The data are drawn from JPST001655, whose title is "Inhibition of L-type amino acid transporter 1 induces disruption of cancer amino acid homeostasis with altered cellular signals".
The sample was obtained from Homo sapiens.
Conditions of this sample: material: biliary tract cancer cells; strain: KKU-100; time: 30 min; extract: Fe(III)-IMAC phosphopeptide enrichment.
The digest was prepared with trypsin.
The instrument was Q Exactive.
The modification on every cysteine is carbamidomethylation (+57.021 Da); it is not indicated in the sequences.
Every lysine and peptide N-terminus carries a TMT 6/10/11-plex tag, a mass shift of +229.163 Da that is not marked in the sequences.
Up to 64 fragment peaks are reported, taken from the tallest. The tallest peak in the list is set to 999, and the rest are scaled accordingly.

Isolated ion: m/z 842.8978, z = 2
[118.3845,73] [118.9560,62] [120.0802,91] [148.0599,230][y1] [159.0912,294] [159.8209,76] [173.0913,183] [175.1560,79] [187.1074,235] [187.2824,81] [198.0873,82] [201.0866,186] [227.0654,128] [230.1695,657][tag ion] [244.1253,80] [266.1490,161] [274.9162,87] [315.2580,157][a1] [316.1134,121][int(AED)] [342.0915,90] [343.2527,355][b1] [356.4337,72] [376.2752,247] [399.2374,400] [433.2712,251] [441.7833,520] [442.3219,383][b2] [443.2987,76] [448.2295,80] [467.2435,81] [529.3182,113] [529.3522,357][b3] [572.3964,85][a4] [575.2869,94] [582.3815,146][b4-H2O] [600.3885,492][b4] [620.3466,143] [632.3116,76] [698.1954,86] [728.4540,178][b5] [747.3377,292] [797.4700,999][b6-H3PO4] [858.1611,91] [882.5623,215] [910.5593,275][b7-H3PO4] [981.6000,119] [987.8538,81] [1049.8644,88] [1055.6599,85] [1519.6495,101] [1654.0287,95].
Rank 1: IVSAQS(+79.97)LAEDDVE, probability 99%
Calculated monoisotopic mass: 1683.7807 Da | Intensity explained: 45% | Bonds covered: 6 of 12 | Protein: Mitochondrial import receptor subunit TOM20 homolog (TOMM20, Q15388) | Location: 133-145 | Taxon: Homo sapiens